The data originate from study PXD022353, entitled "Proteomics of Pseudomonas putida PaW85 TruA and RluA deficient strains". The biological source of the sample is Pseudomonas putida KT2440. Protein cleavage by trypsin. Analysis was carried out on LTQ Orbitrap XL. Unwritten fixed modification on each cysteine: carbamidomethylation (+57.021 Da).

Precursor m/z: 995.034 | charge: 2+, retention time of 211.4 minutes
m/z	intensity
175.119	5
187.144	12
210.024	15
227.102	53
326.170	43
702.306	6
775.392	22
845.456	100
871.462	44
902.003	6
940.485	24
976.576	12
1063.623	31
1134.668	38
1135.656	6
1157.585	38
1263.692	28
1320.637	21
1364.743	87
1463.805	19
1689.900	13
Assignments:
- 976.576: y(9)
- 1063.623: y(10) +S
- 1134.668: y(11) +A
- 1263.692: y(12) +E
- 1364.743: y(13) +T
- 1463.805: y(14) +V
- 1689.900: y(16) +PE
- 845.456: y(16)²⁺
- 902.003: y(17)²⁺ +L
- 227.102: int PE
- 326.170: int DLP
Proposed sequence: ADLPEVTEASGALFEALKK (prob. 90%)
Intensity explained: 69%; Bond coverage: 8 of 18; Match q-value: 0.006; From protein: Arginine biosynthesis bifunctional protein ArgJ (argJ, P59612); Neutral mass: 1988.053 Da